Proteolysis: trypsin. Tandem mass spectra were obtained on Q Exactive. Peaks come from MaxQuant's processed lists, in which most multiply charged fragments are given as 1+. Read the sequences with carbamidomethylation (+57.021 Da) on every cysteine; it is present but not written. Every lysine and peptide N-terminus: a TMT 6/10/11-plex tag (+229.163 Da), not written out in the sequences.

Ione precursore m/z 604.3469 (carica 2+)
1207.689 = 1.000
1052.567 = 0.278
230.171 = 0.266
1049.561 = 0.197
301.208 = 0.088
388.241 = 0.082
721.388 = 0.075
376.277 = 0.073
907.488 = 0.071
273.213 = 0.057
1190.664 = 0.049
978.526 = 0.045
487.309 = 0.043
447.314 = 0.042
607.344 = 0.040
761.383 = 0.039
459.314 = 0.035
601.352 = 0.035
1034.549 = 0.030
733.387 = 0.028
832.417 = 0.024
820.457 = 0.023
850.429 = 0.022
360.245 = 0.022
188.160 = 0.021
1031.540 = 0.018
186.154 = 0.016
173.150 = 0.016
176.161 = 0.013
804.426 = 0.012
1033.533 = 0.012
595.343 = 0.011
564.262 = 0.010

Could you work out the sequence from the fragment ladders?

The neutral mass of the precursor (m/z 604.3469, 2+) is 1206.679 Da.

With water plus a proton (19.018) as the starting point, the y ladder from the C-terminus reads:
y1 376.277: +357.259 = K(+229.16)
y2 447.314: +71.037 = A
y3 607.344: +160.030 = C(+57.02)
y4 721.388: +114.044 = N
y5 820.457: +99.069 = V
y6 907.488: +87.031 = S
End of the y ladder to MH+: 300.20 = A with the terminal +229.16

Series: b; read from: N-terminus; start: a proton (1.007):
b1 301.208: +300.201 = A with the terminal +229.16
b2 388.241: +87.033 = S
b3 487.309: +99.068 = V
b4 601.352: +114.043 = N
b5 761.383: +160.031 = C(+57.02)
b6 832.417: +71.034 = A
Delta (MH+ - H2O - last b): 357.26 = K(+229.16)

Record: peptide ASVNCAK, matched; mass 1206.680 Da, calculated.

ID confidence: very high
Peak annotations:
m/z 230.171: tag ion
m/z 273.213: a1
m/z 301.208: b1
m/z 360.245: a2
m/z 376.277: y1
m/z 388.241: b2
m/z 447.314: y2
m/z 459.314: a3
m/z 487.309: b3
m/z 595.343: p-H2O++
m/z 601.352: b4
m/z 607.344: y3
m/z 721.388: y4
m/z 733.387: a5
m/z 761.383: b5
m/z 804.426: a6
m/z 820.457: y5
m/z 832.417: b6
m/z 907.488: y6
m/z 1207.689: p